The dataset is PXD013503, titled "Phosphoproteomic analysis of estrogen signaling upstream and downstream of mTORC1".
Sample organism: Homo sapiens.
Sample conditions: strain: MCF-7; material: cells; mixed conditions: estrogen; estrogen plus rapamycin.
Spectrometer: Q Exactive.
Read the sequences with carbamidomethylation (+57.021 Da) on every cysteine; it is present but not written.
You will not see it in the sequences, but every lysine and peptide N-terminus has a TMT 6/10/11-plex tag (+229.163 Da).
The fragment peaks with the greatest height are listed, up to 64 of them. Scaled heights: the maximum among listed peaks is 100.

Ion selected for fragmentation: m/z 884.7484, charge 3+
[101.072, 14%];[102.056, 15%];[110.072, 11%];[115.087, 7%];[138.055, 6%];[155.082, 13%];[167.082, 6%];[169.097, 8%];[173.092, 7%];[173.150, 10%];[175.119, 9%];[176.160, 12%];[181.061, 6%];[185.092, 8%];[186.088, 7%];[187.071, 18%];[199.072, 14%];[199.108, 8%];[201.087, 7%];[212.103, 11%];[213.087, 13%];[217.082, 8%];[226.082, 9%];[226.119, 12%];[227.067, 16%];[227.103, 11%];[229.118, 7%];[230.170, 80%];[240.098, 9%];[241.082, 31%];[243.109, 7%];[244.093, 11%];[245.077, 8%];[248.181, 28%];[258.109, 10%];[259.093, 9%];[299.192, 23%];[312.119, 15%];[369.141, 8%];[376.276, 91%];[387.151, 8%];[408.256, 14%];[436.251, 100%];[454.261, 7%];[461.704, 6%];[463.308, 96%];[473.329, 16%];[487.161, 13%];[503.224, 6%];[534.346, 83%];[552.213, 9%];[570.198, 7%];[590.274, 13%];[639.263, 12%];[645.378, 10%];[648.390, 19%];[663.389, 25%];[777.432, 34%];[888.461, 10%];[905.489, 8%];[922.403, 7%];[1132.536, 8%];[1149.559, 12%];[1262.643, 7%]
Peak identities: b2-H3PO4 436.251, y2 463.308, y1 376.276, y3 534.346, tag ion 230.170, y5 777.432, y4 663.389, int DE-H2O 227.067, imm(E) 102.056, int DT-H2O 199.072, imm(Q) 101.072, b10-H3PO4 2+ 590.274, int PG 155.082, int PGCGD 487.161, y8 1149.559, b10 2+ 639.263, imm(H) 110.072, int NE 244.093, y6-NH3 888.461, int EQ 258.109, y4-H2O 645.378, int EQ-H2O 240.098, b8-H2O 2+ 552.213, int NE-H2O 226.082, int DE 245.077, y6 905.489, y8-NH3 1132.536, int DT 217.082, int EA 201.087, y9 1262.643, b7-H3PO4 922.403, int ID 229.118, int EA-CO 173.092, int QN 243.109, b7-H3PO4 2+ 461.704
Possible identities: {"S(ph)HPGCGDTVGLIDEQNEASK": "90%", "SHPGCGDT(ph)VGLIDEQNEASK": "10%"}
The fragments leave the site open.
Precursor error: -2.7 ppm
Intensity explained: 70%
Backbone bonds with an ion: 9 of 19
Protein: TBC1 domain family member 30 (TBC1D30, Q9Y2I9)
Location: 744-763
Protein's organism: Homo sapiens
Observed mass: 2651.223 Da
Residues whose order the peaks leave open: S1-G10, D13-E14